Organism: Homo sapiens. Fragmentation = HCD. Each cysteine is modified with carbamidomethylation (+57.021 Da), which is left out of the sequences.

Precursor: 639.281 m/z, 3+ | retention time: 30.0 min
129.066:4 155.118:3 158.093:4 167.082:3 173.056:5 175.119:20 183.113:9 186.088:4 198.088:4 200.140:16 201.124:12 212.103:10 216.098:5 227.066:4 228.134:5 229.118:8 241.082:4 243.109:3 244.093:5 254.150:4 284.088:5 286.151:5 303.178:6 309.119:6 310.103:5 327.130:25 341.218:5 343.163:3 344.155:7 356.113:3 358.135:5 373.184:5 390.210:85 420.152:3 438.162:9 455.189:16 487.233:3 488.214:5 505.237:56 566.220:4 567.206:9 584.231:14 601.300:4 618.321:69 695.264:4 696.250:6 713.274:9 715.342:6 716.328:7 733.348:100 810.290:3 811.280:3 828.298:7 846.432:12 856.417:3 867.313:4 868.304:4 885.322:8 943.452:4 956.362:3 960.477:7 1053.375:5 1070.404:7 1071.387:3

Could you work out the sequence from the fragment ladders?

A precursor at m/z 639.281 with charge 3+ means a neutral mass of 1914.821 Da.

With water plus a proton (19.018) as the starting point, the y ladder from the C-terminus reads:
y1 175.119: +156.101 = R
y2 303.178: +128.059 = Q
y3 390.210: +87.032 = S
y4 505.237: +115.027 = D
y5 618.321: +113.084 = L/I
y6 733.348: +115.027 = D
y7 846.432: +113.084 = L/I
y8 960.477: +114.045 = N
Last y -> MH+ (whole peptide): 955.35 = a gap, not read here

b series read N-terminus first; origin at a proton (1.007):
b2 212.103: +211.096 = maybe N + P; order not shown
b3 327.130: +115.027 = D
b4 455.189: +128.059 = Q
b5 584.231: +129.042 = E
b6 713.274: +129.043 = E
b7 828.298: +115.024 = D
b8 885.322: +57.024 = G
b9 956.362: +71.040 = A
b10 1070.404: +114.042 = N

Partial sequence: {211.096}DQEEDGANLDLDSQR. L stands for leucine or isoleucine, which have the same mass.

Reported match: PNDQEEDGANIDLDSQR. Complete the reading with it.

211.096: PN, 211.096 by calculation
The peptide's calculated mass is 1914.819 Da.

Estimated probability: 0.99
Fragment assignments:
  175.12 y1
  303.18 y2
  390.21 y3
  505.24 y4
  618.32 y5
  733.35 y6
  846.43 y7
  960.48 y8
  212.10 b2
  327.13 b3
  455.19 b4
  584.23 b5
  713.27 b6
  828.30 b7
  885.32 b8
  956.36 b9
  1070.40 b10
  158.09 y1-NH3
  286.15 y2-NH3
  373.18 y3-NH3
  488.21 y4-NH3
  601.30 y5-NH3
  715.34 y6-H2O
  716.33 y6-NH3
  943.45 y8-NH3
  309.12 b3-H2O
  310.10 b3-NH3
  438.16 b4-NH3
  566.22 b5-H2O
  567.21 b5-NH3
  695.26 b6-H2O
  696.25 b6-NH3
  810.29 b7-H2O
  811.28 b7-NH3
  867.31 b8-H2O
  868.30 b8-NH3
  1053.38 b10-NH3
  129.07 int(GA)
  173.06 int(DG)
  186.09 int(AN)
  198.09 int(SQ-H2O)
  200.14 int(NI-CO)
  201.12 int(ID-CO)
  216.10 int(SQ)
  228.13 int(NI)
  229.12 int(ID)
  243.11 int(GAN)
  244.09 int(DQ)
  343.16 int(NID)
  358.14 int(NDQ)